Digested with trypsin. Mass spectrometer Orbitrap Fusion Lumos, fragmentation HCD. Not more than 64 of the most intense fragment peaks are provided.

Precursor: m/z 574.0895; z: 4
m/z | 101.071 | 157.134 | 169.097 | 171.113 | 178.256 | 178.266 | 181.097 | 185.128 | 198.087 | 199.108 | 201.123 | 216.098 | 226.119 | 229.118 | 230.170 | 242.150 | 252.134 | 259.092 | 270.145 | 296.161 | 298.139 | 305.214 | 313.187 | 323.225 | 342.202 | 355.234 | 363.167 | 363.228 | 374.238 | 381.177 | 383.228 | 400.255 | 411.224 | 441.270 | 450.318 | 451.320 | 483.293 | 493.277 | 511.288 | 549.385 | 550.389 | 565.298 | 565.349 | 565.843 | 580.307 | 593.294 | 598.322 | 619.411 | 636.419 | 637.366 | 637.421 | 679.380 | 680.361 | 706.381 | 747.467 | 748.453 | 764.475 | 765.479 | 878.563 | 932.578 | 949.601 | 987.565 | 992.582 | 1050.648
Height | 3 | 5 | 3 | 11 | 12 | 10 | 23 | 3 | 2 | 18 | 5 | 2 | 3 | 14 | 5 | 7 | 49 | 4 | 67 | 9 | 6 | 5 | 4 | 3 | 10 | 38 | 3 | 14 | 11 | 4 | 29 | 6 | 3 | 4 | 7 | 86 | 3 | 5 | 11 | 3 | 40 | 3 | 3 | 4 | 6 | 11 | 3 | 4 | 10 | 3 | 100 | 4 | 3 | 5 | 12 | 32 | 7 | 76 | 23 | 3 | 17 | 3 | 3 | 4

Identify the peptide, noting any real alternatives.
VELVPPTPAEIPTAIQSVK[+304.2071], 99%

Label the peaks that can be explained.
ion	m/z
y3	637.421
y1	451.320
y4	765.479
int TPA	270.145
int TPA-H2O	252.134
y2	550.389
y4-NH3	748.453
int IPTA	383.228
int PT-H2O	181.097
y5	878.563
int PT	199.108
y6	949.601
b2	229.118
y4-H2O	747.467
y4-H2O++	374.238
int PTAIQ	511.288
int PPTPAE	593.294
int PT-CO	171.113
b3	342.202
int PPT	296.161
int IQ	242.150
int PAE	298.139
int AI-CO	157.134
tag ion	305.214
a2	201.123
y3-H2O	619.411
int AIQ	313.187
b4	441.270
y8-NH3++	565.843
y7	1050.648
imm Q	101.071
y8-H2O++	565.349
int PTAIQS	598.322
int PA	169.097
int PAEI	411.224
y6-NH3	932.578
int AI	185.128
int QS-H2O	198.087
int QS	216.098

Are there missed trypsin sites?
Zero missed sites.

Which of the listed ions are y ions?
y1, y2, y3, y4, y5, y6 and y7.

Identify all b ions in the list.
b2, b3 and b4.

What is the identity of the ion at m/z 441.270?
mz=441.270; ion=b4; description=the first 4 residues (VELV), charge 1+